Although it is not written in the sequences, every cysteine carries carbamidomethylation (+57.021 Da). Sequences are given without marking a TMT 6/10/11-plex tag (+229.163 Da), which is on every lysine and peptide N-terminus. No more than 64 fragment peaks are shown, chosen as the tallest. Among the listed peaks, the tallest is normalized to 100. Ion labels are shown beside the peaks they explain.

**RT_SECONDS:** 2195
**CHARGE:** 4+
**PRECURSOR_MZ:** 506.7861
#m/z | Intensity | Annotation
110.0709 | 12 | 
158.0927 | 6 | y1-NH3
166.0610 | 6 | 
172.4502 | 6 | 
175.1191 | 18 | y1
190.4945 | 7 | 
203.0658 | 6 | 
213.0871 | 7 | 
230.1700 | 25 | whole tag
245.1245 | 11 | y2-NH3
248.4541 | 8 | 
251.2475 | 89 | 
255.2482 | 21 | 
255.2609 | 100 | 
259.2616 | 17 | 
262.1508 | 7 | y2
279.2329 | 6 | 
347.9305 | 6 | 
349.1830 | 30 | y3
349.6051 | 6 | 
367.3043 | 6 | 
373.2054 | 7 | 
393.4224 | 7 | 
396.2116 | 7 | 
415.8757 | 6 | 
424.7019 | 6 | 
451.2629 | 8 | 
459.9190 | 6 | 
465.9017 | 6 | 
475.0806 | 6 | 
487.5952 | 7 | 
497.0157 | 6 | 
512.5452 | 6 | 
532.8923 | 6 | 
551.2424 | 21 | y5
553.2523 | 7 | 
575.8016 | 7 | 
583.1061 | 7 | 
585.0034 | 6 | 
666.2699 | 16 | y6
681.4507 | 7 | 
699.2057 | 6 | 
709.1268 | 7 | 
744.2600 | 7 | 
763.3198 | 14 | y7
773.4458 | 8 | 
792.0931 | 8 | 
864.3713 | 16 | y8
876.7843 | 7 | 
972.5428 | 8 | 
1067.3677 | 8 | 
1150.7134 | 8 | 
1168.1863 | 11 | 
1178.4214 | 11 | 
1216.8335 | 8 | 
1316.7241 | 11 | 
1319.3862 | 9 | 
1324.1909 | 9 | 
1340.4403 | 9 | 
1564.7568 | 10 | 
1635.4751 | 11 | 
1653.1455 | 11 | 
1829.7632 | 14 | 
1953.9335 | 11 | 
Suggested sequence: KKTDTPDSDSSR
Match probability: 99%
Lower-ranked matches: none close
PTMs: only the fixed ones
Elemental formula: C76[13C]12H149N20[15N]3O30
Monoisotopic mass: 2023.1154 Da
Precursor mass error: -0.1 ppm
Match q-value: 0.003
Species: Mytilus galloprovincialis
Order taken from the database: K1-D4, S8-D9

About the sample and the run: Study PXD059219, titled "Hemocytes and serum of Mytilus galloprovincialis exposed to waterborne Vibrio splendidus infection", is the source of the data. Organism of origin: Mytilus galloprovincialis. The sample: run type: fraction series; material: hemocytes; tmt mix: 5 control and 5 Vibrio splendidus infected pools; fraction: high pH fraction 5. enzyme=trypsin. Instrument | LTQ Orbitrap Elite.